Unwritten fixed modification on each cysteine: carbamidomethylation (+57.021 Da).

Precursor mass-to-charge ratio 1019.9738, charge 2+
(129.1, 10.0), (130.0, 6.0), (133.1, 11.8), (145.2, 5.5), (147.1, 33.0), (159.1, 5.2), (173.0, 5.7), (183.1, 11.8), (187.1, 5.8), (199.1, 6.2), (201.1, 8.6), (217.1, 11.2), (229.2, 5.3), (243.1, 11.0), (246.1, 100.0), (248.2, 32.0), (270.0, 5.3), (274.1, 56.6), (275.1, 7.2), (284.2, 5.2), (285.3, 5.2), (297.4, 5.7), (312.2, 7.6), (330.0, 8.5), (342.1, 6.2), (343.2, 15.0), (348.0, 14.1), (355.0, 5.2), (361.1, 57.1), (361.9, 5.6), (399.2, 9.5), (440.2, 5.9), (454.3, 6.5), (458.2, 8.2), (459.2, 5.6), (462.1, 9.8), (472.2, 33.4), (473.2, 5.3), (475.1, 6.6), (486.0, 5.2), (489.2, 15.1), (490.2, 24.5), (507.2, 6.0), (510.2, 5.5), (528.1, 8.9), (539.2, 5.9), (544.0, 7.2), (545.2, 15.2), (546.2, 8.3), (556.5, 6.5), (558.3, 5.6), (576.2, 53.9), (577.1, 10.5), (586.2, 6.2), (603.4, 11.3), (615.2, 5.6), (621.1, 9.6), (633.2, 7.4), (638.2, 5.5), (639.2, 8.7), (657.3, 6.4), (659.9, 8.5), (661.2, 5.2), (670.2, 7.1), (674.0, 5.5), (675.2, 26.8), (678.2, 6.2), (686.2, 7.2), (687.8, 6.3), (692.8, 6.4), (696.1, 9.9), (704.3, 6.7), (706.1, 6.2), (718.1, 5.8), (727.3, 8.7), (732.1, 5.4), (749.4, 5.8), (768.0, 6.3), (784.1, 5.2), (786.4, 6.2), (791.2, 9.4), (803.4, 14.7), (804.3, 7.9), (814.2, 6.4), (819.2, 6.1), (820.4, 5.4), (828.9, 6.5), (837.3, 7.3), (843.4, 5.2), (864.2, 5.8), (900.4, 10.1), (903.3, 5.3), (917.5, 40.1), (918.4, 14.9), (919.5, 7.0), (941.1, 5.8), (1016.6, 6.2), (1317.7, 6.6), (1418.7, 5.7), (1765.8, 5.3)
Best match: CLSEMTDEGVNQVSQITK [secure, 99%]
Modified residues: only the fixed ones | Calculated mass: 2037.9347 Da | Precursor mass error: -0.8 ppm | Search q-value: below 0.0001 | From protein: Focadhesin (Focad, A2AKG8) | Protein positions: 1556-1573 | Residues whose order the peaks leave open: C1-L2, S3-E4, E8-G9, Q15-I16
Peak annotations: 129.1 y1-H2O+, 133.1 a1+, 147.1 y1+, 246.1 a2+, 248.2 y2+, 274.1 b2+, 343.2 y3-H2O+ or b3-H2O+, 361.1 b3+ or y3+, 462.1 a4+, 472.2 b4-H2O+ or y4-NH3+, 489.2 y4+, 490.2 b4+, 558.3 y5-H2O+, 576.2 y5+, 577.1 y5+ iso1, 621.1 b5+, 657.3 y6-H2O+, 675.2 y6+, 704.3 b6-H2O+, 786.4 y7-NH3+, 803.4 y7+, 804.3 y7+ iso1, 819.2 b7-H2O+, 837.3 b7+, 900.4 y8-NH3+, 917.5 y8+, 918.4 y8+ iso1, 1016.6 y9+, 1317.7 y12+, 1418.7 y13+, 1765.8 y16+

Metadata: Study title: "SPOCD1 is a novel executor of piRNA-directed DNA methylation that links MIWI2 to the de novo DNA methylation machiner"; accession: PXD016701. Sample organism: Mus musculus. The sample: material: foetal testis; time: embryonic day 16.5; genotype: Spocd1 HA-tagged (Spocd1HA/+); treatment: benzonase; extract: anti-HA immunoprecipitation. Protease for the digest: trypsin. Instrument used: Orbitrap Fusion Lumos. Fragmentation used: HCD. Fragment tolerance: 0.5 m/z.